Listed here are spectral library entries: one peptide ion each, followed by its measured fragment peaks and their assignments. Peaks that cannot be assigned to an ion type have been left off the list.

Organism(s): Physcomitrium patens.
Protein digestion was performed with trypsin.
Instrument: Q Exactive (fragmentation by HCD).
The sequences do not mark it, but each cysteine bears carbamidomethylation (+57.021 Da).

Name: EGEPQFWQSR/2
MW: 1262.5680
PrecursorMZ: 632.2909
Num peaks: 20
102.055 36 a1
159.091 40 Imm-W
169.061 32 b2-H2O
175.119 25 y1
187.070 11 b2
188.103 12 internal QS-CO
216.097 27 internal QS
226.119 73 internal PQ
262.150 26 y2
298.102 15 b3-H2O
373.186 17 y3-NH3
390.209 34 y3
402.176 20 internal WQS
466.225 24 y7-NH3^2+
474.737 100 y7^2+
559.258 12 y4-NH3
576.288 52 y4
723.359 93 y5
851.412 22 y6
948.476 97 y7
Match confidence: 99%

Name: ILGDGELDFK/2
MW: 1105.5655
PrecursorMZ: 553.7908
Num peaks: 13
120.081 51 Imm-F
129.103 12 y1-H2O
147.113 10 y1
171.113 8 internal LG
199.181 100 a2
227.175 27 b2
294.181 27 y2
409.206 12 y3
522.288 11 y4
708.360 12 y6
823.379 6 y7
880.408 81 y8
993.482 19 y9
Match confidence: 99%

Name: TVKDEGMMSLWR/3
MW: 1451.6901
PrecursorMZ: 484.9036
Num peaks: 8
104.053 29 Imm-M
173.128 100 a2
175.120 11 y1
201.123 29 b2
361.199 12 y2
474.277 8 y3
561.315 37 y4
692.347 9 y5
Match confidence: 99%

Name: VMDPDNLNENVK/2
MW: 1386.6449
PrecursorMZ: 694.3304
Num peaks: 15
130.086 16 y1-NH3
147.112 13 y1
185.093 16 internal DP-CO
203.121 100 a2
213.087 17 internal DP
231.115 33 b2
247.072 15 internal MD
327.129 19 internal PDN
346.144 26 b3
521.760 67 y9^2+
603.308 31 y5
830.435 28 y7
945.465 19 y8
1042.522 77 y9
1157.537 44 y10
Match confidence: 99%

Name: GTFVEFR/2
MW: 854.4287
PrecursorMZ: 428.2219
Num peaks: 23
112.087 2 Imm-R-NH3
120.081 100 Imm-F
131.082 22 a2
141.066 5 b2-H2O
158.093 5 y1-NH3
159.076 11 b2
175.119 11 y1
176.124 1 y1 13C
219.149 20 internal FV-CO
220.150 2 internal FV-CO 13C
231.112 2 internal TF-H2O
247.144 6 internal FV
249.123 2 internal TF
288.134 10 b3-H2O
305.160 5 y2-NH3
306.142 1 b3
322.187 32 y2
419.216 2 parent-H2O^2+
433.217 3 y3-H2O
434.207 2 y3-NH3
451.230 41 y3
550.298 35 y4
697.368 33 y5
Match confidence: 99%